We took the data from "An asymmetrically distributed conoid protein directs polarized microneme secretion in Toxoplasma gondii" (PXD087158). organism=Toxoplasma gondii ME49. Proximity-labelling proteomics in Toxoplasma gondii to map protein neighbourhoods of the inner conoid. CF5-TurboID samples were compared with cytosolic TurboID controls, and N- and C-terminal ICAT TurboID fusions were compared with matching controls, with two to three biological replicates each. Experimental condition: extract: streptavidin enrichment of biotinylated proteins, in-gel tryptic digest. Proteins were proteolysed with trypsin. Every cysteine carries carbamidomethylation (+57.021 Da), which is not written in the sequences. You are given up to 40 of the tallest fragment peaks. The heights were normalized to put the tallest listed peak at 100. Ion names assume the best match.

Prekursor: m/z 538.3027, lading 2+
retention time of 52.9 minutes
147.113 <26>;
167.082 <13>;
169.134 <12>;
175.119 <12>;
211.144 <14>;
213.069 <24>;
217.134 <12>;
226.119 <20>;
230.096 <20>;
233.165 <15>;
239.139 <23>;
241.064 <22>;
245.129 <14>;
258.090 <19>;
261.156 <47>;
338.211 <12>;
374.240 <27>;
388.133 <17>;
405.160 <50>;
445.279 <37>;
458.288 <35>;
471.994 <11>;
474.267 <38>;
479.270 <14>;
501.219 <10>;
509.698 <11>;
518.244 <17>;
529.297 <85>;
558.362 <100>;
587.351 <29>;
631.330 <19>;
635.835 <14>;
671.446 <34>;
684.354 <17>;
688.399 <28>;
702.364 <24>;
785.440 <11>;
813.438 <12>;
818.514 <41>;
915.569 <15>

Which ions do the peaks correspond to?
* 147.113 = y1 +K
* 261.156 = y2 +N
* 374.240 = y3 +L
* 445.279 = y4 +A
* 558.362 = y5 +I
* 671.446 = y6 +I
* 818.514 = y7 +F
* 915.569 = y8 +P
* 458.288 = y8(2+)
* 258.090 = b2 +CP
* 405.160 = b3 +F
* 518.244 = b4 +I
* 631.330 = b5 +I
* 702.364 = b6 +A
* 684.354 = b6-18
* 230.096 = a2
* 529.297 = precursor-18(2+)
* 217.134 = internal PF-28
* 245.129 = internal PF

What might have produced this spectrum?
CPFIIALNK
Match probability: 0.99

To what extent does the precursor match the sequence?
Computed m/z 538.3021, giving +1.2 ppm error.